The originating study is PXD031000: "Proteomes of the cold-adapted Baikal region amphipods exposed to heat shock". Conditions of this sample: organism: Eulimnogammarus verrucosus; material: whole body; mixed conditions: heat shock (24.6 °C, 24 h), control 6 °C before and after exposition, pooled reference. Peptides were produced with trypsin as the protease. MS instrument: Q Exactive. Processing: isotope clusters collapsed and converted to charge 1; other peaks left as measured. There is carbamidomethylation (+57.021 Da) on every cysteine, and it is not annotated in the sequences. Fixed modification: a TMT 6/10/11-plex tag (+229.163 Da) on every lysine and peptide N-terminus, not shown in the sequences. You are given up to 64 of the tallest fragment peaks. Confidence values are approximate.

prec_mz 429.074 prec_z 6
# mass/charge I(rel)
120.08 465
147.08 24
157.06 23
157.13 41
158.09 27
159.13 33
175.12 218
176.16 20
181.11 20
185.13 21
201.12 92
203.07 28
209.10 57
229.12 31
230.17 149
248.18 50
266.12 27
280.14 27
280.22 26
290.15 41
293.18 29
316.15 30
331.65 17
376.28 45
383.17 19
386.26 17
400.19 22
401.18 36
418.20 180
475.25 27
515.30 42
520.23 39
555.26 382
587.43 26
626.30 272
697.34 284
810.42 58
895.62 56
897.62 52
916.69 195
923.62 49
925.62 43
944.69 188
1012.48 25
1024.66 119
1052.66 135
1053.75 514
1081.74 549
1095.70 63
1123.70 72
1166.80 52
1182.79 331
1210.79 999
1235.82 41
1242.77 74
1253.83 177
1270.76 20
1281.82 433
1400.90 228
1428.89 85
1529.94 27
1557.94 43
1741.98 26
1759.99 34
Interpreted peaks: 120.08 [immonium F], 157.13 [int. LA-CO], 158.09 [y1-NH3], 175.12 [y1], 181.11 [int. AH-CO], 185.13 [int. LA], 201.12 [int. DL-CO], 203.07 [int. SD], 209.10 [int. AH], 229.12 [int. DL], 230.17 [whole tag], 266.12 [int. HQ], 280.14 [int. AAH], 290.15 [y2], 316.15 [int. SDL], 400.19 [y3-H2O], 401.18 [y3-NH3], 418.20 [y3], 555.26 [y4], 587.43 [b1], 626.30 [y5], 697.34 [y6], 810.42 [y7], 916.69 [a2], 944.69 [b2], 1012.48 [y9], 1053.75 [a3], 1081.74 [b3], 1182.79 [a4], 1210.79 [b4], 1253.83 [a5], 1281.82 [b5], 1400.90 [a6], 1428.89 [b6], 1529.94 [a7], 1557.94 [b7], 1741.98 [b9-H2O], 1759.99 [b9]
Best match: KKHEAFESDLAAHQDR
Conf.: 0.99
Explained intensity: 84%
Bonds covered: 14 of 15
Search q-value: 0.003
Measured neutral mass: 2568.400 Da